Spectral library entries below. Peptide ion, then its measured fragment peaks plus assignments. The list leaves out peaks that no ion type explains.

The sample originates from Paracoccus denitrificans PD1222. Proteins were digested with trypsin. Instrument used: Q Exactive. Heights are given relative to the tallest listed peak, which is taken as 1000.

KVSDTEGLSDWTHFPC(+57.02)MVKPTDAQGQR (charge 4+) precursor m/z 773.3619
```text
228.171:93 b_2
389.131:99 internal PC(+57.02)M
430.231:67 b_4
436.715:289 y_8^2
500.763:101 y_9^2
559.297:200 y_5
674.324:102 y_6
728.840:94 b_13^2
744.358:323 y_13^2
775.369:100 y_7
802.368:77 b_14^2
872.422:1000 y_8
886.424:147 y_15^2
928.430:114 y_16-NH3^2
930.915:72 b_16^2
931.418:114 b_16^2 13C
936.947:70 y_16^2
955.102:126 y_25^3
996.436:80 b_17^2
1000.518:149 y_9
1032.484:171 b_10
1045.969:101 b_18^2
1131.017:72 y_19^2
1319.620:73 b_12
1487.710:78 y_13
```
Confidence in the match: 0.90

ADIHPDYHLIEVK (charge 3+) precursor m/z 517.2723
```text
110.072:1000 imm(H)
129.103:397 y_1-H2O
130.087:261 y_1-NH3
136.076:100 imm(Y)
147.113:387 y_1
159.077:74 a_2
187.072:93 b_2
199.181:92 internal LI-CO
213.088:111 internal PD
223.156:97 internal IH-CO
227.176:87 internal LI
243.134:83 internal IE
246.181:420 y_2
251.151:264 internal IH
301.130:91 internal YH
357.214:88 y_3-H2O
369.730:66 y_6^2
409.220:116 a_4
437.214:156 b_4
451.260:88 y_7^2
475.212:175 b_8^2
488.309:120 y_4
513.210:88 internal HPDY
531.754:67 b_9^2
557.301:223 y_9^2
601.393:190 y_5
626.292:82 internal PDYHL
649.297:102 b_6
812.357:101 b_7
949.414:71 b_8
1113.596:83 y_9
```
Confidence in the match: 0.99